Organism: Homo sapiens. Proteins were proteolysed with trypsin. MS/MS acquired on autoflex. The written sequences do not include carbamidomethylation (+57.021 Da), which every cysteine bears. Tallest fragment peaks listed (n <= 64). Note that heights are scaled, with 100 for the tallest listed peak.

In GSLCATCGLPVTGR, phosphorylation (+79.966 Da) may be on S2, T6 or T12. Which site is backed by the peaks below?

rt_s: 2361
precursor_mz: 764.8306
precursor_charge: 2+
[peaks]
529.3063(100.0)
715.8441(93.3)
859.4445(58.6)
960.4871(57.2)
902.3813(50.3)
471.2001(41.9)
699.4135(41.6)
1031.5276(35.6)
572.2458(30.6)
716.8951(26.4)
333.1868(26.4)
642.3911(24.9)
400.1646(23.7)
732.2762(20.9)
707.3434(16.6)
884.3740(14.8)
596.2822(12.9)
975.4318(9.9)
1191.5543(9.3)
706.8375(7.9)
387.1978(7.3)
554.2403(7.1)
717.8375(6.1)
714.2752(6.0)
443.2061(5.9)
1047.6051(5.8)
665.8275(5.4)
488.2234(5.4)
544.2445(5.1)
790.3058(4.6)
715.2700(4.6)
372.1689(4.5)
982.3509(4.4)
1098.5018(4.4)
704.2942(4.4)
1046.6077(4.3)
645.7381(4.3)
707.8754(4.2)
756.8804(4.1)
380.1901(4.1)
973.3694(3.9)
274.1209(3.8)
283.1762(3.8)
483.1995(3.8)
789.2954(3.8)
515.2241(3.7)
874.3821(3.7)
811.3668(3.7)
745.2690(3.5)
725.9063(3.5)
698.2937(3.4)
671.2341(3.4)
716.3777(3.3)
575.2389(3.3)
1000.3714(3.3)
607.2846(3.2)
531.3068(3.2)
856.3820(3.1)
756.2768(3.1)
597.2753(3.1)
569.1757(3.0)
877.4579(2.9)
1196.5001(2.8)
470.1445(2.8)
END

Ion(s) y11++ at 596.2822, y9 at 960.4871 and y10 at 1031.5276: match for S2, no match for T6. Take y5 at 529.3063, y8 at 859.4445 and y9 at 960.4871: this evidence fits S2 and not T12. The modification is located at S2, i.e. GS(ph)LCATCGLPVTGR.

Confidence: 0.99
Fragment matches: y3 +TGR 333.19, y5 +PV 529.31, y6 +L 642.39, y7 +G 699.41, y8 +C 859.44, y9 +T 960.49, y10 +A 1031.53, y11 +C 1191.55, y11++ 596.28, b5 569.18, b9 1000.37, b4-H3PO4 400.16, b5-H3PO4 471.20, b6-H3PO4 572.25, b7-H3PO4 732.28, b8-H3PO4 789.30, b9-H3PO4 902.38, b9-H2O 982.35, b11-H3PO4 1098.50, parent-H3PO4++ 715.84, internal-LC 274.12